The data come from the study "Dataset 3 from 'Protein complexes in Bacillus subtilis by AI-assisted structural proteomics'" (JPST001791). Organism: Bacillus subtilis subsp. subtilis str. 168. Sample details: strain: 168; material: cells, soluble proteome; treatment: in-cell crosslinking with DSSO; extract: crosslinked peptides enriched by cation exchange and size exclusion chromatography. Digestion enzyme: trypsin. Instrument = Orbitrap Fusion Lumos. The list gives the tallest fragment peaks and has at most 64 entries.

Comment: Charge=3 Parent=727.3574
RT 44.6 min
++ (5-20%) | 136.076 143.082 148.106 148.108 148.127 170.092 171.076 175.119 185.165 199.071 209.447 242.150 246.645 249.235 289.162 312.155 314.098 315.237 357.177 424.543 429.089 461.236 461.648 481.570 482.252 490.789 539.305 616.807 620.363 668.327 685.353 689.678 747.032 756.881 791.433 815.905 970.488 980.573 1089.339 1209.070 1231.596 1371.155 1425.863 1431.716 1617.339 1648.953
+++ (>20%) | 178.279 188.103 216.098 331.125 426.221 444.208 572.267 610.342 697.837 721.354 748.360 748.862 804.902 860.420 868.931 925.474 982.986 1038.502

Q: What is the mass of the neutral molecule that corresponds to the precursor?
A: A neutral mass of 2179.050 Da follows from (m/z − 1.00728) × 3.

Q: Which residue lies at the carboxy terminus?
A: That is arginine (R).

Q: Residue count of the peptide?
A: It contains 18 residues.

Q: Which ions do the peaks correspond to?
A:
mz,ion
175.119,y1
289.162,y2
426.221,y3
539.305,y4
610.342,y5
970.488,y8
1231.596,y10
697.837,y11(2+)
748.360,y12(2+)
804.902,y13(2+)
868.931,y14(2+)
925.474,y15(2+)
982.986,y16(2+)
216.098,b2
331.125,b3
444.208,b4
572.267,b5
685.353,b6
1431.716,y12-CH4SO
860.420,y14-NH3(2+)
199.071,b2-NH3
314.098,b3-NH3
668.327,b6-NH3
188.103,a2
721.354,prec-H2O(3+)
242.150,int(LQ)
357.177,int(DLQ)
136.076,imm Y
748.862,y12(2+)+i

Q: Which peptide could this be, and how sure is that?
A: NTDLQITYNFNM[+15.9949]VAIHNR (prob. 99%)

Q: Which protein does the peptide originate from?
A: DNA topoisomerase 4 subunit A (parC, Q45066), residues 321 to 338.

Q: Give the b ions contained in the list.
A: b2, b3, b4, b5 and b6.